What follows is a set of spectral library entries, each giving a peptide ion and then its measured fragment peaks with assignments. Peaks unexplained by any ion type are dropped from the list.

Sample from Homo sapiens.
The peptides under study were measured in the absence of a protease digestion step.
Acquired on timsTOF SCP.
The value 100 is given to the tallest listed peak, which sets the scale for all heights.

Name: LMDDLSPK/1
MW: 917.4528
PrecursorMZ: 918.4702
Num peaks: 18
244.165 20 y2
331.201 100 y3
360.160 15 b3
362.105 44 internal-MDD
426.274 15 y4-H2O
431.174 16 internal-DDLS
444.287 83 y4
447.189 19 a4
475.185 70 b4
570.257 25 b5-H2O
647.309 26 a6
656.340 7 y6-H2O
657.292 29 b6-H2O
674.338 22 y6
675.305 91 b6
754.339 8 b7-H2O
805.392 18 y7
900.464 42 p-H2O
Conf.: 0.99

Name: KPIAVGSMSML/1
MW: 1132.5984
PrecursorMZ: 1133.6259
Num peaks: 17
282.181 18 internal-PIA
339.245 62 b3
382.283 14 a4
410.274 23 b4
481.350 25 a5
509.346 100 b5
566.365 12 b6
625.277 12 y6
653.397 65 b7
766.435 16 b8-H2O
784.441 68 b8
853.465 50 b9-H2O
854.453 11 b9-NH3
871.492 24 b9
1002.522 20 b10
1005.517 11 y10
1116.613 25 p-NH3
Conf.: 0.99

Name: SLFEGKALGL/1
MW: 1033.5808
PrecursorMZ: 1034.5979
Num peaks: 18
315.165 5 internal-EGK
334.144 6 internal-FEG
348.193 8 b3
370.247 6 internal-GKAL
386.208 2 internal-EGKA
449.240 4 a4
462.236 10 internal-FEGK
477.235 13 b4
501.340 9 y5
506.258 4 a5
534.257 10 b5
558.362 20 y6
662.352 11 b6
715.376 30 b7-H2O
733.387 100 b7
834.468 7 y8
846.476 31 b8
903.502 7 b9
Conf.: 0.99